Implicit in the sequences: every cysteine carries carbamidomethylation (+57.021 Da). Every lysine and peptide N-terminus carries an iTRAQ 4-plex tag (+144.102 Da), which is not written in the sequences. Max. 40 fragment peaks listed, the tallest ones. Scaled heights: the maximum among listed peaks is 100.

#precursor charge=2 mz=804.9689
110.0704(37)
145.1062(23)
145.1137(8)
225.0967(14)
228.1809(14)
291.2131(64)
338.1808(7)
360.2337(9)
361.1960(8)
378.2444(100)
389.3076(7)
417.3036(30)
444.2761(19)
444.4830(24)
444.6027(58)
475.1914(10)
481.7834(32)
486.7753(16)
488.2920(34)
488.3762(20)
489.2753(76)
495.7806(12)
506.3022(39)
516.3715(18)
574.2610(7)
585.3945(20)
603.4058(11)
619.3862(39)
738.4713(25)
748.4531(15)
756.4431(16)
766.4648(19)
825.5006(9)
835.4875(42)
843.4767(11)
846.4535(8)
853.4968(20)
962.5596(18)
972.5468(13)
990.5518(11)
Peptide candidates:
1. KVSYSHIQSK (99%)
Modifications: only the fixed ones | Elemental formula: C64[13C]9H121N18[15N]3O19 | Theoretical neutral mass: 1607.9361 Da | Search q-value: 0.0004 | From protein: Microtubule-associated protein 4 (MAP4, P27816) | Residues: 998-1007 | Measured neutral mass: 1607.923 Da | Order not fixed by the main ion series: none
Explained peaks:
y2	378.2444
y3-NH3	489.2753
y1	291.2131
b5-H2O	835.4875
y4	619.3862
y3	506.3022
H immonium	110.0704
y3-H2O	488.2920
b1	417.3036
a4	738.4713
whole tag	145.1062
b5	853.4968
a2	488.3762
b3-H2O	585.3945
b4	766.4648
b2	516.3715
a6	962.5596
y5	756.4431
b6-H2O++	486.7753
b4-H2O	748.4531
int. SH	225.0967
b6-H2O	972.5468
b6++	495.7806
b6	990.5518
b3	603.4058
y6	843.4767
int. SYSH	475.1914
a5	825.5006
y2-H2O	360.2337
int. SHI	338.1808
a1	389.3076

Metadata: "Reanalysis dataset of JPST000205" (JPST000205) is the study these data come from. The sample was obtained from Homo sapiens. The sample: strain: HCT116; material: cells; health: colorectal cancer; itraq mix: metastatic clone (116, 117) vs non-metastatic parent clone (114, 115). Proteins were proteolysed with trypsin. Run on LTQ Orbitrap Velos.